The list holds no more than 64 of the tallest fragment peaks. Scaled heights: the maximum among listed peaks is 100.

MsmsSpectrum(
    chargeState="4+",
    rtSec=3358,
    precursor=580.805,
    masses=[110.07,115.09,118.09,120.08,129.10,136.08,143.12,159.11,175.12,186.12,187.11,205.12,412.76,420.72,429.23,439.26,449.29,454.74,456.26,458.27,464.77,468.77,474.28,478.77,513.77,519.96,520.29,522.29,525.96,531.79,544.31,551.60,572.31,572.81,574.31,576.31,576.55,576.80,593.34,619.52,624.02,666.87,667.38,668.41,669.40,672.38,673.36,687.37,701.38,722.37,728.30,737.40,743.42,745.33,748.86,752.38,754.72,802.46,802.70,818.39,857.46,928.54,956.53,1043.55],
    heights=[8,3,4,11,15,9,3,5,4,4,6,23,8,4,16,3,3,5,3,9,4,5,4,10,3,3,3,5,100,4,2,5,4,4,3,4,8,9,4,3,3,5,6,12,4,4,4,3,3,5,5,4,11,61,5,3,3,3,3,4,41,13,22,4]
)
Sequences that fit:
- RQECLDSRFVFDRPLPVSR | 0.90
Modified residues: none | Theoretical neutral mass: 2319.1906 Da | Matched intensity: 48% | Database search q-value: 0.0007 | Protein's organism: Homo sapiens | Observed mass: 2319.191 Da | Residues the ladder does not order: R1-D6, S7-R8, V10-D12, P14-L15, P16-S18
Annotated peaks: 175.12 y(1)+, 458.27 y(4)+, 668.41 y(6)+, 412.76 y(7)++, 593.34 y(10)++, 666.87 y(11)++, 525.96 y(13)+++, 745.33 b(6)+, 748.86 b(12)++, 551.60 b(13)+++, 728.30 b(6)-NH3+, 818.39 b(13)-NH3++, 576.31 p-H2O++++, 576.55 p-NH3++++, 159.11 int(VS-CO), 187.11 int(VS), 120.08 imm. F, 576.80 p-NH3++++ isotope, 667.38 y(11)++ isotope

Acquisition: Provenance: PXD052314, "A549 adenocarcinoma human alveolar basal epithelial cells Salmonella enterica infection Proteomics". Species listed for the study: Escherichia coli and Homo sapiens. Sample conditions: strain: A549; material: cells. Protease: none. MS2 spectra: HCD, acquired on Orbitrap Exploris 480.